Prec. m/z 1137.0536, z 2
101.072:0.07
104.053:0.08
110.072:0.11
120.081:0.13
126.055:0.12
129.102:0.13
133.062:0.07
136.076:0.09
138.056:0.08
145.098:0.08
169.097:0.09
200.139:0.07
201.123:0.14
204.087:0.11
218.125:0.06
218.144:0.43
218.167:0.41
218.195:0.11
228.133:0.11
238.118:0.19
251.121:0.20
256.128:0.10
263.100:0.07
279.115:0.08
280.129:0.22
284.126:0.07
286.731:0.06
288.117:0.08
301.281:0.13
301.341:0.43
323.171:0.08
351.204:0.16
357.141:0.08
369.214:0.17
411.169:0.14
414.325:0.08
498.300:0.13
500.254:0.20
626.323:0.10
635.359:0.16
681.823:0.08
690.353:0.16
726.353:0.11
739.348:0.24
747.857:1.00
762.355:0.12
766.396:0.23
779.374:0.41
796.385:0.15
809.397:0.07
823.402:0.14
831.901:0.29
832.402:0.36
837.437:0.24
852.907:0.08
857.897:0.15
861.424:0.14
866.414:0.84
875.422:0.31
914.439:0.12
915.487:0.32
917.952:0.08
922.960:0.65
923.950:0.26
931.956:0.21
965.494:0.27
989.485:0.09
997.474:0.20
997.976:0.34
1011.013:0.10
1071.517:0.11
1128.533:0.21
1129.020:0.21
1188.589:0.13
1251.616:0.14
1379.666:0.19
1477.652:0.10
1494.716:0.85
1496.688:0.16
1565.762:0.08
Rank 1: DILRHMAQTANQDPASIMFN 90%
Modified residues: none | Chemical formula: C96H153N29O31S2 | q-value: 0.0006 | Protein match: H(+)/Cl(-) exchange transporter 3 (Clcn3, P51791) | Protein's organism: Mus musculus
Assigned peaks: immonium M 104.05, immonium H 110.07, immonium F 120.08, y1 133.06, internal PA 169.10, a2 201.12, internal PAS-H2O 238.12, internal MF-CO 251.12, internal PAS 256.13, y2-NH3 263.10, internal MF 279.12, y2 280.13, internal DPA 284.13, internal PASI 369.21, y3 411.17, b4 498.30, internal PASIM 500.25, b11²⁺ 626.32, b5 635.36, b12-NH3²⁺ 681.82, b12²⁺ 690.35, b13-NH3²⁺ 739.35, b13²⁺ 747.86, y7-NH3 762.36, b6 766.40, y7 779.37, b14²⁺ 796.39, b15-NH3²⁺ 823.40, b15²⁺ 831.90, b15²⁺+i 832.40, b7 837.44, b16-H2O²⁺ 866.41, b16²⁺ 875.42, b17-H2O²⁺ 922.96, b17²⁺ 931.96, b8 965.49, b18²⁺ 997.47, b18²⁺+i 997.98, precursor-NH3²⁺ 1128.53, b11 1251.62, b12 1379.67, b13 1494.72

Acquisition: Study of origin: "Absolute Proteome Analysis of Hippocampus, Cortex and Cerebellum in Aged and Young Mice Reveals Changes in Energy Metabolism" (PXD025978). Source organism: Mus musculus. The sample: strain: C57BL/10J; extract: SDS lysate, MED FASP LysC and trypsin digest. Proteins were cut into peptides with trypsin. Peptides were fragmented with HCD and the spectra were recorded on Q Exactive HF.